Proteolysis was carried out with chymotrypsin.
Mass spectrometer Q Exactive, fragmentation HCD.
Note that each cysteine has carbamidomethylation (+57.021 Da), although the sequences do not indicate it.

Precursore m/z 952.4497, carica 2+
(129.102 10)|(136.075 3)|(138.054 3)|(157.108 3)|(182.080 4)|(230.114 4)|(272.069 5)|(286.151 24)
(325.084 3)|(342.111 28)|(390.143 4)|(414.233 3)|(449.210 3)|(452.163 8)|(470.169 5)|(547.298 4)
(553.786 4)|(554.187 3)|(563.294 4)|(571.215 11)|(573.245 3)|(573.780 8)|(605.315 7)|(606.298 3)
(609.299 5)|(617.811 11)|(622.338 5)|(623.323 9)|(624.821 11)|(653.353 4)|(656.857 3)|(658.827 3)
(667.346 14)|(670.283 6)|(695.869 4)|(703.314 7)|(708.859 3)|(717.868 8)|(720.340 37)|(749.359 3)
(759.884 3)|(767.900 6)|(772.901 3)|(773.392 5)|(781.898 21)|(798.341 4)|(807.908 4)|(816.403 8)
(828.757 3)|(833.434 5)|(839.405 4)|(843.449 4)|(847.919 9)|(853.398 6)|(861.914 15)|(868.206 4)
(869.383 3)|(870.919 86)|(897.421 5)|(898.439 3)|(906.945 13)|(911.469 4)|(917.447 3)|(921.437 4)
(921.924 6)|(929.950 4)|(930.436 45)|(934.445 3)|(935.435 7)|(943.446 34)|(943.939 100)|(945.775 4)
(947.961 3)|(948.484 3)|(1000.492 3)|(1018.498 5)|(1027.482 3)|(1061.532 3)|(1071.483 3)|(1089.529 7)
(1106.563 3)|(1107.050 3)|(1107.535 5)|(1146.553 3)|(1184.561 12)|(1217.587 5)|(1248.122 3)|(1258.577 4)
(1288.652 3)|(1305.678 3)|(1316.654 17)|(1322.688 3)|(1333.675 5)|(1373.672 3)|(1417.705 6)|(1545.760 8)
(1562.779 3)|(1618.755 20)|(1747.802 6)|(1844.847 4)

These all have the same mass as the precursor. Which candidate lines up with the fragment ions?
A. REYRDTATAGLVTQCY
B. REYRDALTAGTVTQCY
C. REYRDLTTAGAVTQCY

Candidate C: REYRDLTTAGAVTQCY. b and y ion matches: 19 for A, 19 for B and 25 for C.

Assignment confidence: almost certain
Fragment ions: 136.075: imm. Y, 182.080: y1, 230.114: int(TQ), 286.151: b2, 342.111: y2, 390.143: int(TQC), 449.210: b3, 470.169: y3, 553.786: b9²⁺, 554.187: y4-NH3, 571.215: y4, 573.780: b10-NH3²⁺, 605.315: b4, 609.299: b11-NH3²⁺, 617.811: b11²⁺, 658.827: b12-NH3²⁺, 667.346: b12²⁺, 670.283: y5, 703.314: b5-NH3, 708.859: b13-H2O²⁺, 717.868: b13²⁺, 720.340: b5, 772.901: b14-H2O²⁺, 773.392: b14-NH3²⁺, 781.898: b14²⁺, 798.341: y7, 816.403: b6-NH3, 833.434: b6, 853.398: b15-NH3²⁺, 861.914: b15²⁺, 869.383: y8, 917.447: b7-NH3, 943.446: precursor-H2O²⁺, 943.939: precursor-NH3²⁺, 1018.498: b8-NH3, 1071.483: y10, 1089.529: b9-NH3, 1106.563: b9, 1146.553: b10-NH3, 1184.561: y11, 1217.587: b11-NH3, 1316.654: b12-NH3, 1333.675: b12, 1417.705: b13-NH3, 1545.760: b14-NH3, 1562.779: b14, 1618.755: y14, 1747.802: y15